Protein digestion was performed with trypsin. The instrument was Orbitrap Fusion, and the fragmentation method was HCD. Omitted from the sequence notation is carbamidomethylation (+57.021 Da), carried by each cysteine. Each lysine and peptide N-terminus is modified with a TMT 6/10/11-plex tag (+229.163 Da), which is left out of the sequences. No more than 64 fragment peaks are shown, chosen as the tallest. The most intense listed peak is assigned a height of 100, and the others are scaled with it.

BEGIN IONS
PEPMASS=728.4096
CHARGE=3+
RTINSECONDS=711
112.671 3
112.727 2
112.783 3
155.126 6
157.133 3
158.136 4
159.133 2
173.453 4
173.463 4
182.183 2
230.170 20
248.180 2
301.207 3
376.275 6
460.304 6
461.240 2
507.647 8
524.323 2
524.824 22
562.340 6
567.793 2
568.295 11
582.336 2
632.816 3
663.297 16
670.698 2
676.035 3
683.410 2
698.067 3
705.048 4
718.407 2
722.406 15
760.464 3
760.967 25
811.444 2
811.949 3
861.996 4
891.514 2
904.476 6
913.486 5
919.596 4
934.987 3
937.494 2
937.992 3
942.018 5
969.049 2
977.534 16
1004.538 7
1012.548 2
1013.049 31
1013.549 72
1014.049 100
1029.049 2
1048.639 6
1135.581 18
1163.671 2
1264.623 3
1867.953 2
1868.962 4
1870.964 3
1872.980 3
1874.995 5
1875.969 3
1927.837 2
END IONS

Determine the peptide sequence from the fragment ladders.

The 3+ precursor at m/z 728.4096 corresponds to a neutral mass of 2182.207 Da.

y-ion series, C-terminus onward, starting at 19.018 (water plus a proton):
y1 376.275: +357.257 = K(+229.16)
y? 562.340: +186.065 = possibly W, or A + D, or E + G (order not shown)
y? 919.596: +357.256 = K(+229.16)
y? 1048.639: +129.043 = E
y? 1163.671: +115.032 = D
From: last y ion; to: whole peptide (MH+); difference: 1019.54 = a stretch of undetermined residues

The b-ion series, read from the N-terminus, with a start of 1.007 (one proton):
b1 301.207: +300.200 = A with the terminal +229.16
b2 461.240: +160.033 = C(+57.02)
b4 663.297: +202.057 = possibly D + S (order not shown)
b6 1135.581: +472.284 = possibly D + K(+229.16) (order not shown)
b7 1264.623: +129.042 = E

Between the cleavages of b 663.297 and y 1163.671, by the precursor mass: 357.25 = K(+229.16)

The steps fix AC(202.057 Da)KDEK(186.065 Da)K, where a mass stands for residues that they leave open.

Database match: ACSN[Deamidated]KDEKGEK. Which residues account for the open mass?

Gap 202.057 -> SN[Deamidated] (202.059)
Gap 186.065 -> GE (186.064)
Peptide mass: 2182.208 Da (calculated).

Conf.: confident
Peak identities:
ion	m/z
y7^2	760.967
y5^2	524.824
intact tag	230.170
b6	1135.581
b4	663.297
p-18^3	722.406
b6^2	568.295
y1	376.275
y5	1048.639
b10^2	904.476
y4^2	460.304
y3	562.340
y10^2	942.018
y9^2	861.996
y4	919.596
b7^2	632.816
b1	301.207
b8^2+i	811.949
b7	1264.623
b8^2	811.444
b2	461.240
y6	1163.671
y6^2	582.336